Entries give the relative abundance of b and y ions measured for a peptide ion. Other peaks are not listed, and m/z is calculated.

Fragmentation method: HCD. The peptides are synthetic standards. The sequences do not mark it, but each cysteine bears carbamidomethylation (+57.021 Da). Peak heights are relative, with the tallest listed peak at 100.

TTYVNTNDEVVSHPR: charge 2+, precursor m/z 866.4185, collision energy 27
175.119	2	y1
203.103	10	b2
272.172	55	y2
366.166	40	b3
409.231	22	y3
465.234	17	b4
496.263	39	y4
577.283	2	y10 2+
579.277	6	b5
595.331	28	y5
634.305	24	y11 2+
680.325	5	b6
683.839	30	y12 2+
694.399	14	y6
765.371	53	y13 2+
815.895	8	y14 2+
823.442	20	y7
909.395	2	b8
938.469	20	y8
1038.438	2	b9
1052.512	37	y9
1137.506	5	b10
1153.560	44	y10
1236.574	2	b11
1267.603	100	y11
1366.671	23	y12
1460.665	11	b13
1529.734	8	y13

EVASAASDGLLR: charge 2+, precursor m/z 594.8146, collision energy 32
175.119	18	y1
229.118	39	b2
288.203	6	y2
300.155	8	b3
387.187	2	b4
401.287	1	y3
458.309	59	y4
573.336	19	y5
660.367	71	y6
731.405	100	y7
802.442	64	y8
889.474	72	y9
960.511	99	y10

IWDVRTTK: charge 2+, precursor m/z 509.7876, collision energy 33
147.113	100	y1
248.160	86	y2
349.208	37	y3
386.211	5	b6 2+
670.367	81	b5
771.415	74	b6
872.462	44	b7

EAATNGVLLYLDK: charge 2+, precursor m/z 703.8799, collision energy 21
147.113	10	y1
201.087	28	b2
262.140	34	y2
272.124	25	b3
373.172	18	b4
375.224	42	y3
487.215	9	b5
517.798	4	y9 2+
538.287	78	y4
544.236	3	b6
568.322	17	y10 2+
603.840	27	y11 2+
639.359	5	y12 2+
643.305	11	b7
651.371	48	y5
756.389	6	b8
764.455	100	y6
863.524	19	y7
869.473	12	b9
920.545	83	y8
1032.536	6	b10
1034.588	67	y9
1135.636	48	y10
1145.620	4	b11
1206.673	30	y11
1260.647	3	b12

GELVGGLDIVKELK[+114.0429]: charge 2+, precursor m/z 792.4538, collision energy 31
187.071	28	b2
261.156	50	y1
300.155	100	b3
374.240	12	y2
399.224	16	b4
456.245	10	b5
503.282	4	y3
513.267	5	b6
536.324	3	y8 2+
593.346	7	y10 2+
626.351	3	b7
631.377	33	y4
642.880	12	y11 2+
699.422	8	y12 2+
730.446	27	y5
741.378	5	b8
763.943	3	y13 2+
843.530	16	y6
854.462	6	b9
953.530	5	b10
958.557	35	y7
1071.641	15	y8
1128.662	27	y9
1185.684	90	y10
1210.668	10	b12
1284.752	14	y11
1323.752	19	b13

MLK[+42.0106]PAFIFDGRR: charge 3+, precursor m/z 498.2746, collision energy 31
175.119	4	y1
194.624	4	y3 2+
245.132	4	b2
388.242	5	y3
415.237	9	b3
455.748	3	y7 2+
491.267	6	y8 2+
539.793	100	y9 2+
624.846	40	y10 2+
681.388	16	y11 2+

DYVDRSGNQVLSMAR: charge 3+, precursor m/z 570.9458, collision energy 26
175.119	4	y1
279.098	24	b2
289.160	4	y5 2+
377.197	7	y3
378.166	4	b3
454.199	2	b8 2+
464.229	38	y4
518.228	27	b9 2+
567.762	13	b10 2+
577.313	91	y5
609.822	4	y11 2+
667.336	38	y12 2+
676.381	20	y6
716.870	100	y13 2+
804.440	2	y7
907.390	9	b8
1035.449	22	b9
1134.517	7	b10

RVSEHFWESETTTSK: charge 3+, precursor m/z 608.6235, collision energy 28
147.113	5	y1
234.145	6	y2
305.159	35	b5 2+
335.193	3	y3
378.693	21	b6 2+
436.240	1	y4
471.733	12	b7 2+
472.251	14	b4
534.746	2	y9 2+
536.254	20	b8 2+
537.288	4	y5
579.770	5	b9 2+
609.310	100	b5
644.291	4	b10 2+
666.330	4	y6
694.815	3	b11 2+
753.362	18	y7
756.379	12	b6
882.405	27	y8
942.458	1	b7
1068.484	20	y9
1215.553	2	y10

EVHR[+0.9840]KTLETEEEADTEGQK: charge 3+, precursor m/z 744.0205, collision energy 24
147.113	12	y1
332.193	23	y3
366.177	8	b3
497.769	11	b8 2+
548.293	11	b9 2+
562.283	14	y5
612.815	65	b10 2+
677.336	100	b11 2+
741.857	50	b12 2+
748.347	78	y7
777.376	36	b13 2+
834.889	34	b14 2+
854.400	27	y15 2+
877.390	65	y8
932.942	12	y16 2+
1001.472	13	y17 2+
1006.432	64	y9
1135.475	15	y10
1236.523	33	y11

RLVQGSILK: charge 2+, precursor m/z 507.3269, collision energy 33
147.113	59	y1
249.163	4	b4 2+
260.197	40	y2
270.192	2	b2
277.674	2	b5 2+
321.190	7	b6 2+
369.261	4	b3
373.281	2	y3
497.319	7	b4
517.334	3	y5
554.341	8	b5
641.373	56	b6
645.393	2	y6
744.461	3	y7
754.457	100	b7
867.541	52	b8

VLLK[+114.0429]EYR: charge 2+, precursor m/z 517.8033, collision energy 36
175.119	16	y1
213.160	36	b2
338.182	35	y2
355.185	3	y4 2+
411.727	13	y5 2+
467.225	29	y3
468.269	2	y6 2+
709.363	59	y4
822.447	100	y5
935.531	27	y6

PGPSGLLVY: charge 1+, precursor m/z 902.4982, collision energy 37
155.081	28	b2
182.081	2	y1
252.134	4	b3
339.166	24	b4
396.188	47	b5
509.272	100	b6
622.356	48	b7
721.424	8	b8
748.424	1	y7

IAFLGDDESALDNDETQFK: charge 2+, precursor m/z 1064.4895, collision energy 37
147.113	23	y1
185.128	100	b2
294.181	33	y2
332.197	60	b3
422.240	12	y3
523.287	36	y4
652.330	21	y5
767.357	14	y6
881.400	26	y7
996.427	24	y8
1109.511	18	y9
1180.548	10	y10
1267.580	11	y11
1396.623	4	y12
1626.677	2	y14
1683.698	6	y15

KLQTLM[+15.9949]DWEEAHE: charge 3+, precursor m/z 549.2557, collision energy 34
148.060	60	y1
242.186	14	b2
285.119	100	y2
292.692	5	b5 2+
356.156	49	y3
366.210	6	b6 2+
370.245	28	b3
400.664	3	y6 2+
471.293	35	b4
485.199	48	y4
516.763	2	b8 2+
531.695	4	y8 2+
584.377	50	b5
588.237	3	y9 2+
614.242	80	y5
731.412	7	b6
800.321	16	y6
846.439	33	b7
915.348	20	y7
1032.518	3	b8
1062.383	4	y8